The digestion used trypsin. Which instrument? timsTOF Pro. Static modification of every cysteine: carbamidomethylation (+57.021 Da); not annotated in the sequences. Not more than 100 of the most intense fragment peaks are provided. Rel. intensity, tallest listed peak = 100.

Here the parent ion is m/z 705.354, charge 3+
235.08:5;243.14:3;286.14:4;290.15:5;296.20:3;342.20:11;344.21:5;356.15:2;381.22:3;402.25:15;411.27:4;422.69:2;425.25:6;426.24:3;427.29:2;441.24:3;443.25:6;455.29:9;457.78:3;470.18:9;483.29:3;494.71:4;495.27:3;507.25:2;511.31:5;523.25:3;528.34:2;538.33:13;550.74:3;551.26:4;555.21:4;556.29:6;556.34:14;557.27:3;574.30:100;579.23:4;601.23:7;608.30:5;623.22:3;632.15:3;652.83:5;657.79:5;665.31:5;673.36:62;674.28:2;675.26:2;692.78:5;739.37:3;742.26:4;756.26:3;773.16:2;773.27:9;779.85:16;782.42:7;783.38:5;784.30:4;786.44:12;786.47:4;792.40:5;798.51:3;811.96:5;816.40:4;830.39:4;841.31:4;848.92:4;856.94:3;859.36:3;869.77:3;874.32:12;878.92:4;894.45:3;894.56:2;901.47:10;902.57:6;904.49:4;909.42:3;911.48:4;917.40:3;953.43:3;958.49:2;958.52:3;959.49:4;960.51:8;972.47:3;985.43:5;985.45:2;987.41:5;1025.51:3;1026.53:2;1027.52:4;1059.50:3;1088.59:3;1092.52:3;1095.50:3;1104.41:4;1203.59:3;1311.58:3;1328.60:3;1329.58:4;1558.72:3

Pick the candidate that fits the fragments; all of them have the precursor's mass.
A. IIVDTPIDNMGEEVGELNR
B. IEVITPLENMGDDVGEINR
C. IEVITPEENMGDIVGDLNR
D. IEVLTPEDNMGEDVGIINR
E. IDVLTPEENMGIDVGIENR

C; IEVITPEENMGDIVGDLNR.

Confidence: very strong
Assignments: {"243.14": "b2", "286.14": "internal GDI", "342.20": "b3", "402.25": "y3", "427.29": "a4", "441.24": "internal ITPE", "455.29": "b4", "470.18": "internal PEEN", "528.34": "a5", "538.33": "b5-18", "556.29": "y5-18", "556.34": "b5", "557.27": "y5-17", "574.30": "y5", "601.23": "internal PEENM", "673.36": "y6", "779.85": "y14^2", "782.42": "b7", "786.44": "y7", "830.39": "y15^2", "901.47": "y8", "911.48": "b8", "958.49": "y9", "1025.51": "b9", "1203.59": "y11", "1311.58": "b12-17", "1328.60": "b12", "1558.72": "y14"}